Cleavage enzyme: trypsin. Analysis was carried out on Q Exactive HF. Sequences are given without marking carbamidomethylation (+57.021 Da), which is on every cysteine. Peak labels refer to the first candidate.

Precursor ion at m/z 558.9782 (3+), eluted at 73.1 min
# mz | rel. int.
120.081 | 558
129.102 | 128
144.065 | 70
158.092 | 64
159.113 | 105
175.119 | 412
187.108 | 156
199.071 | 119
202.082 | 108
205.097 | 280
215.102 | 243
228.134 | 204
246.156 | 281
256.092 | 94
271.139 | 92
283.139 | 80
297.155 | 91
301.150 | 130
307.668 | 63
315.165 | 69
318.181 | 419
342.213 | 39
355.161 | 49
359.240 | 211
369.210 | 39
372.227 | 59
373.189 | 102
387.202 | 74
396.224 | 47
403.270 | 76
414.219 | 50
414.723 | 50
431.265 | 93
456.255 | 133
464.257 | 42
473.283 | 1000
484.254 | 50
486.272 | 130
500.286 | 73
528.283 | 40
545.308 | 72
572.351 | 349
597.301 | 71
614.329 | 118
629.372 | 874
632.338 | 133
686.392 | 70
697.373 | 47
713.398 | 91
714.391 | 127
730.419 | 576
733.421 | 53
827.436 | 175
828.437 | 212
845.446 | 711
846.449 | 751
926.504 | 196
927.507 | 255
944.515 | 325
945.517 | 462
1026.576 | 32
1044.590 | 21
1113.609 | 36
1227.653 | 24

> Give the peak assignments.
  175.119 y1
  246.156 y2
  359.240 y3
  473.283 y4
  572.351 y5
  629.372 y6
  730.419 y7
  845.446 y8
  944.515 y9
  205.097 b2
  318.181 b3
  431.265 b4
  545.308 b5
  632.338 b6
  158.092 y1-NH3
  342.213 y3-NH3
  456.255 y4-NH3
  827.436 y8-H2O
  414.219 y8-H2O^2+
  926.504 y9-H2O
  528.283 b5-NH3
  614.329 b6-H2O
  713.398 b7-H2O
  403.270 a4
  159.113 int. SV-CO
  187.108 int. SV
  202.082 int. NS
  215.102 int. VD
  228.134 int. LN
  271.139 int. GVN
  283.139 int. NSV-H2O
  297.155 int. LNS-H2O
  301.150 int. NSV
  315.165 int. LNS
  120.081 Imm-F
  414.723 y8-H2O^2+ isotope
  846.449 y8 isotope

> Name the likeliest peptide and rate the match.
{"FGLLNSVVDTGVNLAR": "very strong"}